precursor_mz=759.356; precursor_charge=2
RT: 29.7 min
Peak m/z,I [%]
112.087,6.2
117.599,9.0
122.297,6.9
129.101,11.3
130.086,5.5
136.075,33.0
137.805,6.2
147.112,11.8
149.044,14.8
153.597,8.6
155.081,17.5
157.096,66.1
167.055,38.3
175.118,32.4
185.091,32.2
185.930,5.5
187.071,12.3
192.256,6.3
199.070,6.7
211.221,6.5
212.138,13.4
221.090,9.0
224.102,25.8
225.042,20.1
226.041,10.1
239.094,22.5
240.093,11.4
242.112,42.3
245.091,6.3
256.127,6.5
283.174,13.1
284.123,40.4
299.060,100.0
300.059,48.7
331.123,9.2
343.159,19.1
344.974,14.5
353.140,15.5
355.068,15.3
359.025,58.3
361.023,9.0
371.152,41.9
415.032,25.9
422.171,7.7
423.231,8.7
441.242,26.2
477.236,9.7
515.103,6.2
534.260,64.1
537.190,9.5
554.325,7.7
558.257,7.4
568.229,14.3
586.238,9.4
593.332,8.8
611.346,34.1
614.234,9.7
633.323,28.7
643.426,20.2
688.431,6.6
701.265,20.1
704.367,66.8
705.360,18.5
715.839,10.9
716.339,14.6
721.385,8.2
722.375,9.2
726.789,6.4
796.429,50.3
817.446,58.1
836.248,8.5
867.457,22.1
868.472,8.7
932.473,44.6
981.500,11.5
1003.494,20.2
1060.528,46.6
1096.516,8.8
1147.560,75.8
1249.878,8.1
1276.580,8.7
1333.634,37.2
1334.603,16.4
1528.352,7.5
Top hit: SPGESGADIAVGSSQR, probability 0.99
Mods: none
Chemical formula: C60H100N20O26
Taxon: Nitrospira moscoviensis
Peak annotations:
ion	m/z
imm(R-NH3)	112.087
int PG	155.081
a2+	157.096
y1+	175.118
b2+	185.091
int GE	187.071
b3-H2O+	224.102
b3+	242.112
int PGE	284.123
int GESG	331.123
a4+	343.159
b4-H2O+	353.140
b4+	371.152
y4+	477.236
y5+	534.260
b7-H2O+	568.229
b7+	586.238
y6+	633.323
b8+	701.265
y7+	704.367
y15++	715.839
y15++ isotope	716.339
y8+	817.446
y9+	932.473
y10+	1003.494
y11+	1060.528
y12+	1147.560
y13+	1276.580
y14+	1333.634

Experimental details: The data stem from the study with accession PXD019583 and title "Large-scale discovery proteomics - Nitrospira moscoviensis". Taxonomy: Nitrospira moscoviensis. Experimental condition: run type: fraction series; strain: M-1; genome: NZ_CP011801.1; material: cells; medium: NOB mineral salts medium with nitrite; setting: membrane bioreactor, steady state; extract: soluble protein fraction, high pH reversed-phase fractionated; fraction: high pH fraction 2. Proteins were subjected to digestion with trypsin. Instrument for these spectra: Q Exactive.